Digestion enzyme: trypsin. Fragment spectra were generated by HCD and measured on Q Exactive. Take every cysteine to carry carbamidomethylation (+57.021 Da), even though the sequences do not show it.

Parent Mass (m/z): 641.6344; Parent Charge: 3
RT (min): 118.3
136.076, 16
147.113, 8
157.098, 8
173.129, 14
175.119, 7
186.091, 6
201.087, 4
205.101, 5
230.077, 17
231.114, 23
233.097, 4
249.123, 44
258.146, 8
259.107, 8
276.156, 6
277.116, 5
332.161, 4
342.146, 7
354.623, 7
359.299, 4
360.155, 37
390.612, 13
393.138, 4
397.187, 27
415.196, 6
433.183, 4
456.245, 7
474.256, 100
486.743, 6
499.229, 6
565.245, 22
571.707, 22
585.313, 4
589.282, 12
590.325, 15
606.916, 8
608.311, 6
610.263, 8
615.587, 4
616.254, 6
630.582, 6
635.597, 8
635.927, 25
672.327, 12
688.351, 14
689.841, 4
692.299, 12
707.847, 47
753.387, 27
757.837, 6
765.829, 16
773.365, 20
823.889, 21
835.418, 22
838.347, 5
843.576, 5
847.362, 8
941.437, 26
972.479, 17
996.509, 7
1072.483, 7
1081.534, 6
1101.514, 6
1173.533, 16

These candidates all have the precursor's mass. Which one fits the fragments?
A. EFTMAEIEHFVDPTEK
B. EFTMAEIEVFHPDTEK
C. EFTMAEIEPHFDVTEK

A
Looking at matched b and y ions, we get 14 for A, 11 for B and 10 for C.

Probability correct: 0.99
Matched peaks:
ion	m/z
y1	147.113
int(AE)	201.087
int(TM-CO)	205.101
int(TM)	233.097
a2	249.123
y2-H2O	258.146
b2-H2O	259.107
y2	276.156
b2	277.116
b3-H2O	360.155
y4-H2O	456.245
y4	474.256
y8++	486.743
int(HFVD)	499.229
y5	589.282
y11++	672.327
y6	688.351
y12++	707.847
y13++	773.365
y14++	823.889
y7	835.418
y8	972.479
y9	1101.514